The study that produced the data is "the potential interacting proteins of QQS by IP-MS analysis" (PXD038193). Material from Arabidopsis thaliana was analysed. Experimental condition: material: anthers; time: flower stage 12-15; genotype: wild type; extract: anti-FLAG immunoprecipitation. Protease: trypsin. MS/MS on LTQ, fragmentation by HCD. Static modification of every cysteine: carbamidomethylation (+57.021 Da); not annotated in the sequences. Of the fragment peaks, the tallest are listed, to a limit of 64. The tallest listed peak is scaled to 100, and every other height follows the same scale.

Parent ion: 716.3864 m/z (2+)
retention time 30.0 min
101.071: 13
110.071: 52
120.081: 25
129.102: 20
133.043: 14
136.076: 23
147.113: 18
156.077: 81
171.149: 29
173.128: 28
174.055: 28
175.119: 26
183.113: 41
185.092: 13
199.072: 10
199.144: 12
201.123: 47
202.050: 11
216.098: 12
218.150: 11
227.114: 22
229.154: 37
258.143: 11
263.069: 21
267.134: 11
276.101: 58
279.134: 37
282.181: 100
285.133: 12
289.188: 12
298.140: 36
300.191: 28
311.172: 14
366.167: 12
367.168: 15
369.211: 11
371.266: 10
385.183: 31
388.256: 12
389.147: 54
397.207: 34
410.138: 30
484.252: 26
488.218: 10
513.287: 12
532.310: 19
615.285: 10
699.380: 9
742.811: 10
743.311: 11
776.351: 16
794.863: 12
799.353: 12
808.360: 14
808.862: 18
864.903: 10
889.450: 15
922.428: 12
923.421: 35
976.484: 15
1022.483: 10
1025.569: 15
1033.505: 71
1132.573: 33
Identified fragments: y(1) = 147.113 | y(2) = 218.150 | y(3) = 289.188 | y(4) = 388.256 | y(6) = 532.310 | y(9) = 889.450 | y(10) = 976.484 | y(11) = 1033.505 | y(12) = 1132.573 | b(2) = 201.123 | b(3) = 300.191 | y(1)-H2O = 129.102 | b(2)-H2O = 183.113 | b(3)-H2O = 282.181 | a(2) = 173.128 | int SVA = 258.143
Call: VTVVGSGNWGSVAAK (confidence 99%)
Modified residues: none
Calculated mass: 1430.7518 Da
Mass error: +4.5 ppm
Intensity explained: 32%
Neutral mass: 1430.758 Da
Residues the ladder does not order: V1-T2, G7-W9, G10-S11